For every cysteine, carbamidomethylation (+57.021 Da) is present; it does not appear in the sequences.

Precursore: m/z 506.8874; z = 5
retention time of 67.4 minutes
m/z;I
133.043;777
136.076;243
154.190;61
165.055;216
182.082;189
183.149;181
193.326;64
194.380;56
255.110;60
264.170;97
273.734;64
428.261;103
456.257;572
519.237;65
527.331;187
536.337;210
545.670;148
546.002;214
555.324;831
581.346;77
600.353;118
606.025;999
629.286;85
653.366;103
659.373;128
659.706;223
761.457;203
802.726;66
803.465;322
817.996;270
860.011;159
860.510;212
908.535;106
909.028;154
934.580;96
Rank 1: DRIAVCPICRKQVEKRILLY
Estimated confidence: probable, 90%
Other possibilities: nothing close
Mods: only the fixed ones; Formula: C111H192N34O29S2; Mass error: -1.2 ppm; Share of listed intensity explained: 69%; Bond coverage: 8 of 19; Taxon: Trichoplusia ni; Precursor neutral mass: 2529.401 Da; Order taken from the database: D1-A4, C9-K11, Q12-V13, E14-L19
Marked peaks: {"immonium C(cam)": 133.04, "immonium Y": 136.08, "y_1": 182.08, "b_2-NH3": 255.11, "a_4": 428.26, "b_4": 456.26, "a_5": 527.33, "b_5": 555.32, "y_9^2+": 581.35, "y_14^3+": 606.03, "y_15^3+": 659.37, "y_15^3+ 13C": 659.71, "y_12^2+": 803.47, "y_13^2+": 860.01, "y_13^2+ 13C": 860.51, "y_14^2+": 908.54, "y_7": 934.58}

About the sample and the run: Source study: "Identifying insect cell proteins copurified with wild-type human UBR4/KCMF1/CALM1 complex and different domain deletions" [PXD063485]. The analysed material came from Trichoplusia ni. Conditions of this sample: strain: High Five cells; material: purified recombinant human UBR4/KCMF1/CALM1 complex with copurified insect proteins; extract: HisTrap affinity and size-exclusion purification. Cleavage enzyme: Asp-N. MS instrument: Orbitrap Exploris 480 | fragmentation: HCD.